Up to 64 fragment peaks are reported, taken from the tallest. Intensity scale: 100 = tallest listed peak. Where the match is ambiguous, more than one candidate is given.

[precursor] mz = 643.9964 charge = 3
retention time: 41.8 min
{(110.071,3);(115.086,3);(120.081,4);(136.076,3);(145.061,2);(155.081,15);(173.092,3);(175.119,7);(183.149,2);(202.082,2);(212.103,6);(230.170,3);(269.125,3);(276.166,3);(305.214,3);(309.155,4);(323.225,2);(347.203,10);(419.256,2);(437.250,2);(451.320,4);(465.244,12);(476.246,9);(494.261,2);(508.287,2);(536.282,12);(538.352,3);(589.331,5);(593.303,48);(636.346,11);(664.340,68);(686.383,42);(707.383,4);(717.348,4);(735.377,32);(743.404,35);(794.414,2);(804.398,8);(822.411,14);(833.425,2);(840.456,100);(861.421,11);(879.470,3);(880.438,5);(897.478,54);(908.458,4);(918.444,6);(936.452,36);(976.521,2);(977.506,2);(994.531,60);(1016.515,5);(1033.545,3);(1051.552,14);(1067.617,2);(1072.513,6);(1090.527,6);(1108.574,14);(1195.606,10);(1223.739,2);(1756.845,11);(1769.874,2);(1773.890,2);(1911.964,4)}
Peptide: (+304.21)-C(+57.02)AGAASGGPGPGPLEATR - 0.99
PTMs: a TMTpro tag on the N-terminus and carbamidomethylation on C1 | Precursor error: -1.3 ppm | Share of listed intensity explained: 91% | Organism: Rattus norvegicus | Order not fixed by the main ion series: none
Interpreted peaks: int(SG) at 145.061 | int(GP) at 155.081 | int(AT) at 173.092 | y(1) at 175.119 | int(SGG) at 202.082 | int(GGP) at 212.103 | int(GGPG) at 269.125 | y(2) at 276.166 | intact tag at 305.214 | int(GPGP) at 309.155 | y(3) at 347.203 | a(1) at 437.250 | b(1) at 465.244 | y(4) at 476.246 | int(PGPLE) at 494.261 | a(2) at 508.287 | b(2) at 536.282 | y(5) at 589.331 | b(3) at 593.303 | a(4) at 636.346 | b(4) at 664.340 | y(6) at 686.383 | a(5) at 707.383 | b(5) at 735.377 | y(7) at 743.404 | a(6) at 794.414 | b(6)-H2O at 804.398 | b(6) at 822.411 | y(8) at 840.456 | b(7)-H2O at 861.421 | y(9)-H2O at 879.470 | y(9) at 897.478 | a(8) at 908.458 | b(8)-H2O at 918.444 | b(8) at 936.452 | y(10)-H2O at 976.521 | y(10)-NH3 at 977.506 | y(10) at 994.531 | y(11)-H2O at 1033.545 | y(11) at 1051.552 | b(10)-H2O at 1072.513 | b(10) at 1090.527 | y(12) at 1108.574 | y(13) at 1195.606

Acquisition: In terms of species, the sample is from Rattus norvegicus. Conditions of this sample: material: hippocampus; time: young adult (8 weeks old at start); tmt mix: ethanol gavage and water gavage rats; fraction: 18. Digestion: trypsin. These spectra were measured on Q Exactive HF.